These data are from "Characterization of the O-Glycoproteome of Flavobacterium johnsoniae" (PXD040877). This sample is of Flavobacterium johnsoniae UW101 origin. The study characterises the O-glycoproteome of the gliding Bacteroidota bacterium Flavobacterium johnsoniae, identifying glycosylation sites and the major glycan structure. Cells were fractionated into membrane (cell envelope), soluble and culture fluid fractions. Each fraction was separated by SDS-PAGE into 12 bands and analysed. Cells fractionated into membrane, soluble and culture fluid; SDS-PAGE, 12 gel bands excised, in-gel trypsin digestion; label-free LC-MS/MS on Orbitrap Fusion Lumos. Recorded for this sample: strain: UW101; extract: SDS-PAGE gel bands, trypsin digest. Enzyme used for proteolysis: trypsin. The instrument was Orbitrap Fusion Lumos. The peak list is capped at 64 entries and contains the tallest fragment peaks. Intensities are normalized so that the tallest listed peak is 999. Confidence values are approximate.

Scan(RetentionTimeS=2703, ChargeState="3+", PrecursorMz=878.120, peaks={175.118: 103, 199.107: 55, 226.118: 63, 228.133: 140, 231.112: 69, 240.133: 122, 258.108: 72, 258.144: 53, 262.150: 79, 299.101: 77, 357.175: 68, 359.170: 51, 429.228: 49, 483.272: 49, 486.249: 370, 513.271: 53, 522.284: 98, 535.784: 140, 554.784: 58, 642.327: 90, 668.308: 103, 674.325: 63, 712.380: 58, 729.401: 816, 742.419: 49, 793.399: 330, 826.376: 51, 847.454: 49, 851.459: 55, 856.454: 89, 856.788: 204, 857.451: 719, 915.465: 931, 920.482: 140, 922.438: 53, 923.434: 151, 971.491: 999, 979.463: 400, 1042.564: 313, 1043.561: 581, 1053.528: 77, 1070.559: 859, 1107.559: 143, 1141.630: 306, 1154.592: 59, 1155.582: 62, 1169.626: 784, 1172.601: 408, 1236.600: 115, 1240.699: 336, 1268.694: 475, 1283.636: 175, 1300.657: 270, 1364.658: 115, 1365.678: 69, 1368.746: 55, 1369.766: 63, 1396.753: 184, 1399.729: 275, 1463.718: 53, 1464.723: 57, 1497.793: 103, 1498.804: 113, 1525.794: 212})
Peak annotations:
b8	971.491
y8-CH4SO	915.465
b9	1070.559
y6-CH4SO	729.401
b10	1169.626
b7	857.451
y9-CH4SO	1043.561
b11	1268.694
y10-CH4SO	1172.601
y8	979.463
b8++	486.249
a11	1240.699
y6	793.399
a9	1042.564
a10	1141.630
y12-CH4SO	1399.729
y11-CH4SO	1300.657
b13	1525.794
parent-CH4SO+++	856.788
b12	1396.753
y9	1107.559
VQ internal	228.133
b16++	920.482
b9++	535.784
EK-H2O internal	240.133
y10	1236.600
y11	1364.658
y13-CH4SO	1498.804
y1	175.118
a13	1497.793
b9-NH3	1053.528
QE internal	258.108
b2	231.112
VQE internal	357.175
y11-NH3++	674.325
y12 isotope	1464.723
EK internal	258.144
y12	1463.718
y7	922.438
PFN internal	359.170
b4-NH3	483.272
b7++	429.228
b15-NH3++	847.454
b6	742.419
Rank 1: [+26.0157]-FGIRLEDNVVVQEKGEPFNLM[+15.9949]R
Chance of being right: 70%
Neutral mass: 2631.338 Da